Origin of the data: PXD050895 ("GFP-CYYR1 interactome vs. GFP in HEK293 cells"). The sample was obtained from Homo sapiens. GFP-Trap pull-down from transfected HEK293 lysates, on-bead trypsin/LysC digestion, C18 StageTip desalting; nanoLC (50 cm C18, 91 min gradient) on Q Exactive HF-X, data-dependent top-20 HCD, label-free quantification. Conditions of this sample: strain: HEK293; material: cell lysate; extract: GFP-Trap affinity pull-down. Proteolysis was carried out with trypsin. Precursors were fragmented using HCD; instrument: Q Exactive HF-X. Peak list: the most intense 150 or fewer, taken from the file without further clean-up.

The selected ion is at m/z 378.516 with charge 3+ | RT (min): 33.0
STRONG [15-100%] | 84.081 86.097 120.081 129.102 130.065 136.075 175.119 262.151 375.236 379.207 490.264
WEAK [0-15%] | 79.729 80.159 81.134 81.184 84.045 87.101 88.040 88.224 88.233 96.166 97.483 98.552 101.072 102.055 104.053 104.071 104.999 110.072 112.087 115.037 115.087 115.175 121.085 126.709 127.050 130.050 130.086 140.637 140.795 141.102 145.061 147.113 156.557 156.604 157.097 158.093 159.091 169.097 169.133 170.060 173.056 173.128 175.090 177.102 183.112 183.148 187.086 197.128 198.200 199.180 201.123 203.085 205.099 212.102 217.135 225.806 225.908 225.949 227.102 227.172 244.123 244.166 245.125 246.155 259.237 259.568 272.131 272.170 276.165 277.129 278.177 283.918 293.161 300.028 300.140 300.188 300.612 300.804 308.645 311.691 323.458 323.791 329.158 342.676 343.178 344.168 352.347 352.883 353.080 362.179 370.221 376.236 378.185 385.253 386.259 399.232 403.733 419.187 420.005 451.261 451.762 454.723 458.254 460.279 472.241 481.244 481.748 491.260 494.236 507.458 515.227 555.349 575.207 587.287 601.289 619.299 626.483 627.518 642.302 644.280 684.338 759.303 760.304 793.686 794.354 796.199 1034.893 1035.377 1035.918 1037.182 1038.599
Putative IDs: {"GDRWEDLSR": "very strong, 99%"}
Modifications: none | Molecular formula: C47H72N16O17 | Share of listed intensity explained: 33% | Source protein: Translation initiation factor eIF2B subunit gamma (EIF2B3, Q9NR50) | Measured neutral mass: 1132.526 Da | Stretches of unproven order: G1-D2
Ions assigned: 84.045 is immonium E-H2O, 86.097 is immonium L/I, 87.101 is immonium L/I isotope, 88.040 is immonium D, 102.055 is immonium E, 112.087 is immonium R-NH3, 145.061 is a2, 158.093 is y1-NH3, 159.091 is immonium W, 173.056 is b2, 175.119 is y1, 262.151 is y2, 329.158 is b3, 375.236 is y3, 376.236 is y3 isotope, 472.241 is y7-H2O++, 481.244 is y7++, 481.748 is y7++ isotope, 490.264 is y4, 601.289 is y5-H2O, 619.299 is y5, 644.280 is b5, 759.303 is b6, 760.304 is b6 isotope